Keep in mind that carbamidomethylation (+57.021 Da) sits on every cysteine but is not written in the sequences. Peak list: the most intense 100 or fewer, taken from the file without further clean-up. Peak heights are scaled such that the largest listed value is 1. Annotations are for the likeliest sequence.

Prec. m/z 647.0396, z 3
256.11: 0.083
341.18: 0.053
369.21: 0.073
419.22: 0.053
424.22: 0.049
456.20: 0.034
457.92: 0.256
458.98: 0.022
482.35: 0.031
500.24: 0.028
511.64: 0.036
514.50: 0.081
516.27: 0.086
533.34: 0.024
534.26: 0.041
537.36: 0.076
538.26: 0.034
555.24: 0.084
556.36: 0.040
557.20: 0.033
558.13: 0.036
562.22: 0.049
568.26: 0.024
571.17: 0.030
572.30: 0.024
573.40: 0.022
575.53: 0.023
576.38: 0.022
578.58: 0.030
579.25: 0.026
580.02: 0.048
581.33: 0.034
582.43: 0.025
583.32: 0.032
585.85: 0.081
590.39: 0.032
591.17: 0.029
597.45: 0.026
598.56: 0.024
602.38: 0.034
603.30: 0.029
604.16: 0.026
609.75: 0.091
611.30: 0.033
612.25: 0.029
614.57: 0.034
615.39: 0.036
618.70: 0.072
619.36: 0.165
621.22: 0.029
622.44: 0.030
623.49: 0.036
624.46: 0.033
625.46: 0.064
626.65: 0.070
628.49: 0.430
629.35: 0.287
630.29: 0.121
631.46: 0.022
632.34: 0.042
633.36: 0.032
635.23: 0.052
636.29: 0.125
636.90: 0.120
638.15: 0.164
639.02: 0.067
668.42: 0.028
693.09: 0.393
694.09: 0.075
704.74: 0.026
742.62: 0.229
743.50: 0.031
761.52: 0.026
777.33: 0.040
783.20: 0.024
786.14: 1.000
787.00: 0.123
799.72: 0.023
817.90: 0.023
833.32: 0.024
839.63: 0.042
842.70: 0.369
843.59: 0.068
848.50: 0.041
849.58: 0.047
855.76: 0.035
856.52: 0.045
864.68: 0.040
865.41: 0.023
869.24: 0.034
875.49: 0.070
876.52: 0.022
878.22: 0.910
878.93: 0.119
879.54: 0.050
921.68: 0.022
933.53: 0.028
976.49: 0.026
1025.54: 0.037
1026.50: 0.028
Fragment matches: 419.22 y3 +FPR, 457.92 y7++, 514.50 y8++ +L, 636.29 y10++ +DE, 693.09 y11++ +L, 742.62 y12++ +V, 786.14 y13++ +S, 842.70 y14++ +I, 878.22 y15++ +A, 585.85 y15+++, 256.11 b3 +ALA, 369.21 b4 +I, 456.20 b5 +S, 555.24 b6 +V, 668.42 b7 +L, 1025.54 b10 +DEL, 556.36 b6 iso1, 1026.50 b10 iso1
Putative peptide: ALAISVLDELPRELFPR
How sure: 99%
PTMs: none; Molecular formula: C89H147N23O25; Intensity explained: 47%; Backbone bonds with an ion: 9 of 16; Precursor neutral mass: 1938.097 Da; Order not fixed by the main ion series: A1-L2, D8-E9, P11-L14, F15-R17

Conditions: Peptides were fragmented with CID and the spectra were recorded on Orbitrap Fusion ETD. Expect fragment mass errors of up to 0.5 m/z. The peptides are synthetic standards.